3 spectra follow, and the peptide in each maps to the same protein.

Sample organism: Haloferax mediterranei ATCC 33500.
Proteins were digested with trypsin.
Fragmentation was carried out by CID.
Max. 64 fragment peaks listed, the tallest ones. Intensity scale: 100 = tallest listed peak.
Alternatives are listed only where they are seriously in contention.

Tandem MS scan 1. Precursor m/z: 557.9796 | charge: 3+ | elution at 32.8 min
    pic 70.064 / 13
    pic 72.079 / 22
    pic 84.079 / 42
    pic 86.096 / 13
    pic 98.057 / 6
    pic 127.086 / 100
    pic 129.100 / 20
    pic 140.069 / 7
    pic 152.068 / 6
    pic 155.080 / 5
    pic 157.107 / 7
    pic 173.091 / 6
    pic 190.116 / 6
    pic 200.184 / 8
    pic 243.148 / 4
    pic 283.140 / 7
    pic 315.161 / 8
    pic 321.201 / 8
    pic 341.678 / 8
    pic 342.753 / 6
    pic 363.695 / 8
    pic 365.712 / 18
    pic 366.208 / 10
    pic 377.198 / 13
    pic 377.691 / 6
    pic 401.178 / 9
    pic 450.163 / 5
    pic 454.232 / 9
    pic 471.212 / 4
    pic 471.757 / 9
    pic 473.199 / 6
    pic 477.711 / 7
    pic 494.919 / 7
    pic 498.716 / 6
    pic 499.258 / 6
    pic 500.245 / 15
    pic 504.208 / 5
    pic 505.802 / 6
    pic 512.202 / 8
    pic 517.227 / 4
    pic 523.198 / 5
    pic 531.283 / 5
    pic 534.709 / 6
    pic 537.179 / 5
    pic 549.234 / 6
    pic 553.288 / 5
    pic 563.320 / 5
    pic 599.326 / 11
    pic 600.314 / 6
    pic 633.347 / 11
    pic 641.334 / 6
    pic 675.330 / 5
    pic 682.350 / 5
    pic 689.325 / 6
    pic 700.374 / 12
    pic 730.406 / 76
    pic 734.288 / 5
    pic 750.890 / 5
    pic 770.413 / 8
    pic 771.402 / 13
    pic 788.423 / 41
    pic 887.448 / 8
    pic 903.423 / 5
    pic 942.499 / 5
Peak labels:
633.347: y6
730.406: y7 +P
365.712: y7^2
401.178: b3 +RED
500.245: b4 +V
599.326: b5 +V
700.374: b6 +T
771.402: b7 +A
942.499: b8 +K[Carbamyl]
471.757: b8^2
682.350: b6-H2O
341.678: b6-H2O^2
377.198: b7-H2O^2
377.691: b7-NH3^2
283.140: internal PGQ
70.064: imm(P)
72.079: imm(V)
84.079: imm(K-NH3)
86.096: imm(L/I)
Peptide: REDVVTAK[Carbamyl]PGQTISK
Estimated probability: 0.90

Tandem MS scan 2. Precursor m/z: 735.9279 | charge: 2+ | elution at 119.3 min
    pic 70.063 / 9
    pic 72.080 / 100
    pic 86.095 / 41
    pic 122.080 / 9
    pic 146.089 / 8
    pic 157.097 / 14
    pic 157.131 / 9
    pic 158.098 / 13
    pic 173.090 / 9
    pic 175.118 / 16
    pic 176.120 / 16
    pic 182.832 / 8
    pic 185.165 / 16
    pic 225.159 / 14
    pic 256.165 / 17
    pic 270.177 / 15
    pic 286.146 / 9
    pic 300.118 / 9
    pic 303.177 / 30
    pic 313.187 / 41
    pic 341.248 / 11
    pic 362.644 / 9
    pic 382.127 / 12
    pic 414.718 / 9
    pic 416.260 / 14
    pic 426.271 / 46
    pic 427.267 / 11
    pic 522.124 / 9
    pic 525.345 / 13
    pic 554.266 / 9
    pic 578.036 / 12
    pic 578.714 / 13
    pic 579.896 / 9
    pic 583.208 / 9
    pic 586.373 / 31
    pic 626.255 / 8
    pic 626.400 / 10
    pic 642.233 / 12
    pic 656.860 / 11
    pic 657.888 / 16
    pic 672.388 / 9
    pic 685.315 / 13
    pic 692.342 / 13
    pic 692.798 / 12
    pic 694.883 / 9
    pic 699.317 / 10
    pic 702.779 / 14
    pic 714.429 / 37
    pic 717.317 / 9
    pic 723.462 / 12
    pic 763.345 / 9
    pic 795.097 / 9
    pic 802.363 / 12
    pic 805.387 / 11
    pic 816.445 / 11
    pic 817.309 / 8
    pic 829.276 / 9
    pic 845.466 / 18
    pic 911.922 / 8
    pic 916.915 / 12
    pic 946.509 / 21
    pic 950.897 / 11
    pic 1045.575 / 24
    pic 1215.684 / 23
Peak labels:
175.118: y1 +R
303.177: y2 +Q
416.260: y3 +L
586.373: y5 +GI
714.429: y6 +Q
845.466: y7 +M
946.509: y8 +T
1045.575: y9 +V
1215.684: y11 +GL
657.888: y12^2 +V
157.097: b1 +[Carbamyl]-L
256.165: b2 +V
313.187: b3 +G
426.271: b4 +L
525.345: b5 +V
286.146: y2-NH3
414.718: y7-NH3^2
72.080: imm(V)
86.095: imm(L/I)
Peptide: [Carbamyl]-LVGLVTMQGILQR
Estimated probability: 0.90

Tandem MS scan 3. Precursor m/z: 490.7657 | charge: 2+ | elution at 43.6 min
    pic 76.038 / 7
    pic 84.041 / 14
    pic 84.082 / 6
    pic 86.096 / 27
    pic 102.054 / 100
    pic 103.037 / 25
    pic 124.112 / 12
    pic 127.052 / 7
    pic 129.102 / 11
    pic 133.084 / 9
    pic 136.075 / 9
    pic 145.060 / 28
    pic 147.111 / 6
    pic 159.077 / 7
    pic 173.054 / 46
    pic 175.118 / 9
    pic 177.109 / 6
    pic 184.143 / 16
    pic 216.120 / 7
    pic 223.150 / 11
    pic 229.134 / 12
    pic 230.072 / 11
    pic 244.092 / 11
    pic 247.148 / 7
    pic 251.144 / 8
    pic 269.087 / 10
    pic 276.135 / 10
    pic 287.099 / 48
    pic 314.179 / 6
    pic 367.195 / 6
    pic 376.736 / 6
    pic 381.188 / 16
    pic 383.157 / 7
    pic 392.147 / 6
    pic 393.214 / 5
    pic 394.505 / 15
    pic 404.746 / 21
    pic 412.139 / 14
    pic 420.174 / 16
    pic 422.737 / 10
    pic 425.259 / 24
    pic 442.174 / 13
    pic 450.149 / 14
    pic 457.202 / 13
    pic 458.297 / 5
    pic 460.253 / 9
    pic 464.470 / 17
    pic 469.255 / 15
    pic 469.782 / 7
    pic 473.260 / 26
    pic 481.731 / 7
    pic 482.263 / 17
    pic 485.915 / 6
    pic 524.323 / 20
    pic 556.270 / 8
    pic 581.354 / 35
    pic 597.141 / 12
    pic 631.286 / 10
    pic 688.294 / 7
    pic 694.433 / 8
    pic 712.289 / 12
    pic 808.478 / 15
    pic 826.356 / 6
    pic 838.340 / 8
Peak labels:
175.118: y1 +R
425.259: y3 +LH
524.323: y4 +V
581.354: y5 +G
694.433: y6 +L
808.478: y8 +GG
404.746: y8^2
173.054: b1 +[Carbamyl]-E
287.099: b3 +GG
457.202: b5 +LG
556.270: b6 +V
269.087: b3-H2O
145.060: a1
482.263: precursor-NH3^2
86.096: imm(L/I)
102.054: imm(E)
Peptide: [Carbamyl]-EGGLGVLHR
Estimated probability: 0.90

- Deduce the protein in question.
  Inosine-5'-monophosphate dehydrogenase (guaB, I3R435).

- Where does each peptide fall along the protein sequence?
  EGGLGVLHR (76-84), REDVVTAKPGQTISK (108-122), LVGLVTMQGILQR (206-218).

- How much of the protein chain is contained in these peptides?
  Sequence coverage: 37/498 residues, 7%.